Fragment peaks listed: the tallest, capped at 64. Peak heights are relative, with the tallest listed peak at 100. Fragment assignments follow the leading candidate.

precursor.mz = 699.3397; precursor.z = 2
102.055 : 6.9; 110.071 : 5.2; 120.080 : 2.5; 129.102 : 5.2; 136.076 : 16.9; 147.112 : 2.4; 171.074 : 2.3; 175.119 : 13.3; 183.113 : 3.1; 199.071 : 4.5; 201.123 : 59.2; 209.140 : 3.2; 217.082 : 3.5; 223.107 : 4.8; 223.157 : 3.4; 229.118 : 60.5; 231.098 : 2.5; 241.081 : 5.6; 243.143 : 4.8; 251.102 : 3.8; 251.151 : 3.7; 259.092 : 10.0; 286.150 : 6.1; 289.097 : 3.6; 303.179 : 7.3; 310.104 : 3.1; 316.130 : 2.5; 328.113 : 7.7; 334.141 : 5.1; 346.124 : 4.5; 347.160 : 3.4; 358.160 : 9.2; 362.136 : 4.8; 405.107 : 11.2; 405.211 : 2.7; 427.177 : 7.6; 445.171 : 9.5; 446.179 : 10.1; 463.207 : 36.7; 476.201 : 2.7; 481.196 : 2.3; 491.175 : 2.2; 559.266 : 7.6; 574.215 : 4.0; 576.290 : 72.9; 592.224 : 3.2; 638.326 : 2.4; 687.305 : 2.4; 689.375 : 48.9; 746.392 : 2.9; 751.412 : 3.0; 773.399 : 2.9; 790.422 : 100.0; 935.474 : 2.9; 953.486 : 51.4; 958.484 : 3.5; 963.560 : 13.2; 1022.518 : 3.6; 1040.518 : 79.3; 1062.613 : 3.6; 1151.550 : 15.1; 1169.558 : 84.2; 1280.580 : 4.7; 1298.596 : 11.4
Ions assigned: y1 at 175.119 | y2 at 303.179 | y3 at 463.207 | y4 at 576.290 | y5 at 689.375 | y6 at 790.422 | y7 at 953.486 | y8 at 1040.518 | y9 at 1169.558 | y10 at 1298.596 | b2 at 229.118 | b3 at 358.160 | b8 at 935.474 | y2-17 at 286.150 | y3-17 at 446.179 | y4-17 at 559.266 | y6-17 at 773.399 | y9-18 at 1151.550 | a2 at 201.123 | internal ES-18 at 199.071 | internal ES at 217.082 | internal SY-28 at 223.107 | internal EE-28 at 231.098 | internal EE-18 at 241.081 | internal SY at 251.102 | internal EE at 259.092 | internal C(+57.02)Q at 289.097 | internal EES-18 at 328.113 | internal EES at 346.124 | internal ESYT at 481.196 | imm E at 102.055 | imm Y at 136.076
Candidate: VEESYTILC(+57.02)QR - 99%
PTMs: carbamidomethylation on C9 | Monoisotopic mass: 1396.6657 Da | Precursor error: -0.6 ppm | Cleavages seen: 10 of 10 | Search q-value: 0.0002 | Residues whose order the peaks leave open: none

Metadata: The sample was digested using trypsin. MS used: Orbitrap Fusion Lumos.